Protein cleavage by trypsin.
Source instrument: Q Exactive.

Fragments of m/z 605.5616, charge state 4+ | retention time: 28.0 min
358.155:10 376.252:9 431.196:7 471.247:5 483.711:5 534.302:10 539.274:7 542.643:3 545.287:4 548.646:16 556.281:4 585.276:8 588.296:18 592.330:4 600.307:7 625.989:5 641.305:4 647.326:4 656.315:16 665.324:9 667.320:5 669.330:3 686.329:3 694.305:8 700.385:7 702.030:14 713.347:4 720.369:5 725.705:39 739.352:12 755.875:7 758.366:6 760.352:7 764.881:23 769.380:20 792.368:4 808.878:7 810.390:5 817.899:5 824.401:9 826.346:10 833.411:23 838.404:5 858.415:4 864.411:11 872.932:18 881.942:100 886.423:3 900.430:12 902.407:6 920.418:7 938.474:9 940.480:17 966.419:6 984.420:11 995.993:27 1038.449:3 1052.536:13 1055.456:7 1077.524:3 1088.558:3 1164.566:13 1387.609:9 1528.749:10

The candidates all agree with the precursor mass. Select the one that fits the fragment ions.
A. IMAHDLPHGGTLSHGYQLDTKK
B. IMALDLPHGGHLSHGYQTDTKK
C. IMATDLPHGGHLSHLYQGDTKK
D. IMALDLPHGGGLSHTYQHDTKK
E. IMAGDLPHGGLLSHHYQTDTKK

B; IMALDLPHGGHLSHGYQTDTKK. Compare the matched b and y ions: 7 for A, 19 for B, 7 for C, 14 for D and 7 for E.

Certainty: 0.99
Labelled peaks: 376.252 (y(3)) | 431.196 (int(MALD)) | 539.274 (y(9)²⁺) | 588.296 (y(16)³⁺) | 592.330 (y(5)) | 625.989 (y(17)³⁺) | 702.030 (y(19)³⁺) | 725.705 (y(20)³⁺) | 755.875 (y(14)-H2O²⁺) | 758.366 (b(21)³⁺) | 764.881 (y(14)²⁺) | 769.380 (y(21)³⁺) | 824.401 (y(15)-H2O²⁺) | 833.411 (y(15)²⁺) | 872.932 (y(16)-H2O²⁺) | 881.942 (y(16)²⁺) | 938.474 (y(17)²⁺) | 940.480 (y(8)) | 995.993 (y(18)²⁺) | 1052.536 (y(19)²⁺) | 1077.524 (y(9)) | 1164.566 (y(10)) | 1528.749 (y(14))